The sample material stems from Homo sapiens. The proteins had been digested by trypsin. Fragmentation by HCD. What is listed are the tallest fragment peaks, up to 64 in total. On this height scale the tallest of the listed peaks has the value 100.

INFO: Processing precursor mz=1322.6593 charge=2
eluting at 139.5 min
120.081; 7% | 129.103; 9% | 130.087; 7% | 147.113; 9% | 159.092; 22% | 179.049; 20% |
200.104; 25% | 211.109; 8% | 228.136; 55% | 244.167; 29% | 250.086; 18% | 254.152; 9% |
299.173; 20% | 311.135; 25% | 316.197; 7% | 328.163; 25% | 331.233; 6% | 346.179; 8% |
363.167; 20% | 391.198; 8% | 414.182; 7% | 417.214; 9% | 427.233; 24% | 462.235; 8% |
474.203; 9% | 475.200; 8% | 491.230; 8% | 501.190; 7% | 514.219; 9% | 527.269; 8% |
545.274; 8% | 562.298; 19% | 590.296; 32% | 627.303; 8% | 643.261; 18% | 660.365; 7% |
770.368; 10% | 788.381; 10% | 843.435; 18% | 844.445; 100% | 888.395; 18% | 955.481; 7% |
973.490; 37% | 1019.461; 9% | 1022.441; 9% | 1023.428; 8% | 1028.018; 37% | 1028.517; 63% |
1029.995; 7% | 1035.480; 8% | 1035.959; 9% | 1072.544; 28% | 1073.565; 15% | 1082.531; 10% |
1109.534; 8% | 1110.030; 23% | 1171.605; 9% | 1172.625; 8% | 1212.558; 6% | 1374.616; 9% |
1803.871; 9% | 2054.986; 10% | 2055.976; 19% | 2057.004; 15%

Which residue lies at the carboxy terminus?
K, that is, lysine.

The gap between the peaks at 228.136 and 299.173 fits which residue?
Gap of 71.037 observed, consistent with residue mass 71.037 for alanine (A).

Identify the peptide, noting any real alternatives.
1. VQAQYPGVC[+57.0215]INNEVVEPSAEQ[+0.9840]IAK	0.99

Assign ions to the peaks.
y8 (844.45), y19^2+ M+1 (1028.52), b2 (228.14), y19^2+ (1028.02), y9 (973.49), b5 (590.30), y10 (1072.54), internal QA (200.10), internal QAQ (328.16), b4 (427.23), b3 (299.17), internal AQY (363.17), a5 (562.30), b19 (2055.98), b8 (843.44), y19 (2054.99), internal PSAEQ[+0.9840] (514.22), y1 (147.11), y11 (1171.61), internal PGV (254.15), internal YPGV (417.21), y1-H2O (129.10), b2-NH3 (211.11), internal QAQY (491.23), internal PGVC[+57.0215]I (527.27), internal PSAEQ[+0.9840]I (627.30), y20^2+ (1109.53), y9-H2O (955.48), internal PGVC[+57.0215] (414.18), y1-NH3 (130.09), y6 (660.37), y3 (331.23)

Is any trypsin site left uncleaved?
No, none.

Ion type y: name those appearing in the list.
y1, y3, y6, y8, y9, y10, y11, y19 and y20.